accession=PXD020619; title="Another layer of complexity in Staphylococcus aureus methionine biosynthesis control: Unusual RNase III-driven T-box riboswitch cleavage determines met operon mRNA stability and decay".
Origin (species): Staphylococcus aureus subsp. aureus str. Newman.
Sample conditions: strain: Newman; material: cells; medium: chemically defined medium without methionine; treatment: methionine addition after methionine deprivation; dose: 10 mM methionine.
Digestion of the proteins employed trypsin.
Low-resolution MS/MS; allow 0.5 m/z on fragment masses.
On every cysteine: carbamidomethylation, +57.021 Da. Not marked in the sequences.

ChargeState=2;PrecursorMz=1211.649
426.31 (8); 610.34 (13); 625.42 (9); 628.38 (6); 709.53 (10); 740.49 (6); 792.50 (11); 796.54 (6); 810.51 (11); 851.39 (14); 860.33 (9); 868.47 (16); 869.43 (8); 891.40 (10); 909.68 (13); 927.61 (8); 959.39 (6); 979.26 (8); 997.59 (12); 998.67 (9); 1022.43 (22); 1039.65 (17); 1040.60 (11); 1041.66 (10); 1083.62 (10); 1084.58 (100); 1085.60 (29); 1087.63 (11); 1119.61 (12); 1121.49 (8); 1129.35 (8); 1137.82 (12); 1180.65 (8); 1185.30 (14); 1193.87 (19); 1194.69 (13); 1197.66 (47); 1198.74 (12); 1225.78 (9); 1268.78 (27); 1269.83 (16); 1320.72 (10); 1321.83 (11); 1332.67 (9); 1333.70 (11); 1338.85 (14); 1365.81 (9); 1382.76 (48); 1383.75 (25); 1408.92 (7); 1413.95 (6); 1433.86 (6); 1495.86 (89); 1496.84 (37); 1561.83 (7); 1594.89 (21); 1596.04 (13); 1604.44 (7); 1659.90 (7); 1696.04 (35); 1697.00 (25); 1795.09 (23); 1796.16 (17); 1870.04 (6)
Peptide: LAGEGTVVTVLNAISEQDAQASIK(+8) (near certain)
Elemental formula: C97[13C]6H176N26[15N]2O38; Monoisotopic mass: 2421.2842 Da; Explained intensity: 74%; Backbone bonds with an ion: 14 of 23; Protein: Universal stress protein family protein (NWMN_1600, A0A0H3K8R0); Order not shown by the fragments: L1-A2, G3-V7, A19-Q20, A21-K24
Peak labels:
426.31 → y4
625.42 → y6
740.49 → y7
868.47 → y8
997.59 → y9
1084.58 → y10
1197.66 → y11
1268.78 → y12
1382.76 → y13
1495.86 → y14
1594.89 → y15
1696.04 → y16
1795.09 → y17
1119.61 → y22(2+)
628.38 → b7
927.61 → b10
1225.78 → b13
1338.85 → b14
1180.65 → y11-17
1365.81 → y13-17
610.34 → b7-18
709.53 → b8-18
810.51 → b9-18
909.68 → b10-18
1320.72 → b14-18
1321.83 → b14-17
1408.92 → b15-17
869.43 → y8 iso1
998.67 → y9 iso1
1085.60 → y10 iso1
1198.74 → y11 iso1
1269.83 → y12 iso1
1383.75 → y13 iso1
1496.84 → y14 iso1
1596.04 → y15 iso1
1697.00 → y16 iso1
1796.16 → y17 iso1